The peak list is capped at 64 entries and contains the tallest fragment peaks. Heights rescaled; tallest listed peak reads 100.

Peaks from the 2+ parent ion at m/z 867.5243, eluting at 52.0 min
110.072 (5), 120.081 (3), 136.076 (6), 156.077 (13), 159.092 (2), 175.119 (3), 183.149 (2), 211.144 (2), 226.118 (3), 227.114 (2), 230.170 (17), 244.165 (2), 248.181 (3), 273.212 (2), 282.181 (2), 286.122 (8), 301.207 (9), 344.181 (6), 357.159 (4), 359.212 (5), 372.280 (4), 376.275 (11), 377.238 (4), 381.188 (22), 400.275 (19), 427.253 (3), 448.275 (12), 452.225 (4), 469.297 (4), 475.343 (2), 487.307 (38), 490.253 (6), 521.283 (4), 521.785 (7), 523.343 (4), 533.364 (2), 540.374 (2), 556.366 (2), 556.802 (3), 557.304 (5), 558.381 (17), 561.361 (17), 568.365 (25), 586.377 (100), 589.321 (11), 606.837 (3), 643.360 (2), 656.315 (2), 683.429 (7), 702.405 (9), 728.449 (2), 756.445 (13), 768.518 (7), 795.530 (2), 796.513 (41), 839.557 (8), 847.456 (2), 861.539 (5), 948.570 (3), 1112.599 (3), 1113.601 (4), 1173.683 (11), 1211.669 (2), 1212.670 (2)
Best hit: [TMT6plex]-FALPQSPQLFK[TMT6plex], 80%
Precursor neutral mass: 1733.034 Da
Marked peaks:
- whole tag, 230.170
- b3, 561.361
- b2, 448.275
- y1, 376.275
- y8, 1173.683
- y5, 861.539
- b1, 377.238
- y2, 523.343
- Imm-F, 120.081
- y6, 948.570
- a3, 533.364

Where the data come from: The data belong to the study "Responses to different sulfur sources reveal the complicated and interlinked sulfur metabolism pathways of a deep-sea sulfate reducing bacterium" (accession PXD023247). organism=Oceanidesulfovibrio marinus. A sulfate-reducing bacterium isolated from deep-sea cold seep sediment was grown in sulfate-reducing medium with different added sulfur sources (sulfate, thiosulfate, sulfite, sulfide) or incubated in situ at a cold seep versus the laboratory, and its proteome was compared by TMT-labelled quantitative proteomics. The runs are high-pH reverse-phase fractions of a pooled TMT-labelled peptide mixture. Sample details: run type: fraction series; strain: CS1; material: cells. Digestion protease: trypsin. Acquisition: HCD on Q Exactive Plus.